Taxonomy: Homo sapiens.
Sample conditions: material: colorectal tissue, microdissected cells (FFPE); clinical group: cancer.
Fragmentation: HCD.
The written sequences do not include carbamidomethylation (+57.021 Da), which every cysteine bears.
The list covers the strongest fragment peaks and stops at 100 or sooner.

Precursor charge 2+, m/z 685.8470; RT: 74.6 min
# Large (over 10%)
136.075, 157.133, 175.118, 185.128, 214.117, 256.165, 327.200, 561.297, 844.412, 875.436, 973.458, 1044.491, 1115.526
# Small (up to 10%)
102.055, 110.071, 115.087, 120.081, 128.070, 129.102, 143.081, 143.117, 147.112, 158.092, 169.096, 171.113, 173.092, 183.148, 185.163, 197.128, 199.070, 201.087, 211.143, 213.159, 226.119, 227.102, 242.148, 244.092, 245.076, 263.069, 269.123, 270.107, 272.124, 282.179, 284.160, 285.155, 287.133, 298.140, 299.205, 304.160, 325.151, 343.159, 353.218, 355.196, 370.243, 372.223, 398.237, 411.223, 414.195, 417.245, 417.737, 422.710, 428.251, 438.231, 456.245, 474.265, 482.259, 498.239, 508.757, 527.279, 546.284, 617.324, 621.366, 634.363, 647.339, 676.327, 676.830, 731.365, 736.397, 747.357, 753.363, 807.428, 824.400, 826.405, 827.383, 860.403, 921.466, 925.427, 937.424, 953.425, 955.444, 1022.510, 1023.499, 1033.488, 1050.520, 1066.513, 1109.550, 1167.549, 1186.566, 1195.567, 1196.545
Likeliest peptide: ALAAAEPADSGLER, 99%
PTMs: none | Chemical formula: C57H95N17O22 | Theoretical neutral mass: 1369.6838 Da | Mass error: -3.1 ppm | From protein: Protein HGH1 homolog (HGH1, Q9BTY7) | Position in protein: 144-157 | Organism: Homo sapiens | Neutral mass: 1369.679 Da | Stretches of unproven order: A1-L2
Labelled peaks:
* 175.12 = y1
* 304.16 = y2
* 417.25 = y3
* 474.27 = y4
* 561.30 = y5
* 676.33 = y6
* 747.36 = y7
* 844.41 = y8
* 422.71 = y8 2+
* 973.46 = y9
* 1044.49 = y10
* 1115.53 = y11
* 1186.57 = y12
* 185.13 = b2
* 256.17 = b3
* 327.20 = b4
* 398.24 = b5
* 527.28 = b6
* 158.09 = y1-NH3
* 287.13 = y2-NH3
* 826.41 = y8-H2O
* 827.38 = y8-NH3
* 414.20 = y8-NH3 2+
* 955.44 = y9-H2O
* 157.13 = a2
* 299.21 = a4
* 370.24 = a5
* 115.09 = int(AA-CO)
* 143.08 = int(AA)
* 143.12 = int(GL-CO)
* 169.10 = int(PA)
* 171.11 = int(GL)
* 173.09 = int(AE-CO)
* 201.09 = int(AE)
* 214.12 = int(AAA)
* 227.10 = int(EP)
* 272.12 = int(AAE)
* 298.14 = int(AEP)
* 343.16 = int(AAAE)
* 102.06 = Imm-E
Probable co-eluting peptide: M[Oxidation]DSTNADALYVR (2+, m/z 686.31): b2 263.07, y5 621.37, y6 736.40, y7 807.43, y10 1109.55